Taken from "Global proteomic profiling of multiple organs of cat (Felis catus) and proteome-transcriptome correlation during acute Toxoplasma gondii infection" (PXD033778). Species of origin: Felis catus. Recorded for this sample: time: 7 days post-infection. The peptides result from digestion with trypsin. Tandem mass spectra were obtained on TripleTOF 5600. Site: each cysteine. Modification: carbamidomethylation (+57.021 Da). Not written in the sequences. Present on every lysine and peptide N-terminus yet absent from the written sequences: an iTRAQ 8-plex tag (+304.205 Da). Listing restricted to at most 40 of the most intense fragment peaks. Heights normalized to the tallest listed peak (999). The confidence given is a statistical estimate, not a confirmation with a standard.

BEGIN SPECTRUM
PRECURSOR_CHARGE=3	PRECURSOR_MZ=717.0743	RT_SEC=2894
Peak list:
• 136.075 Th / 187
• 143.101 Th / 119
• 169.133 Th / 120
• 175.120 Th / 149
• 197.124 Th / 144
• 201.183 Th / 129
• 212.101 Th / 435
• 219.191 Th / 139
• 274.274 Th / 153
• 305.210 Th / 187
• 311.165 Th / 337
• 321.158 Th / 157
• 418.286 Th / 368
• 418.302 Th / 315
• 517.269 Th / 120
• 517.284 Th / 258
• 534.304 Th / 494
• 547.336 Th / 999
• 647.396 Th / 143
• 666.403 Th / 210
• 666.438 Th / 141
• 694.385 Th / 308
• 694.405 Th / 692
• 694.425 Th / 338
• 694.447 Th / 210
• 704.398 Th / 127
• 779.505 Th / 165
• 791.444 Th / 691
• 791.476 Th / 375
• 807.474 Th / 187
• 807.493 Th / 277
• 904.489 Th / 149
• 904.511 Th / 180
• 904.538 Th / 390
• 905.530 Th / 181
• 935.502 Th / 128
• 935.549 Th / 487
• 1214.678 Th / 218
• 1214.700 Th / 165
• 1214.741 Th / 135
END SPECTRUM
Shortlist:
- LEFIQPNVISGIPVYR (confidence 0.99)
Calculated mass: 2148.2250 Da
Share of listed intensity explained: 54%
Residues whose order the peaks leave open: P6-V8, P13-Y15
Ion assignments: 547.336 b2, 694.405 b3, 791.444 y7, 534.304 y4, 935.549 b5, 904.538 y8, 418.302 b1, 807.493 b4, 517.284 y4-NH3, 666.403 a3, 136.075 imm. Y, 1214.700 y11, 321.158 y2-NH3, 175.120 y1, 647.396 y5, 704.398 y6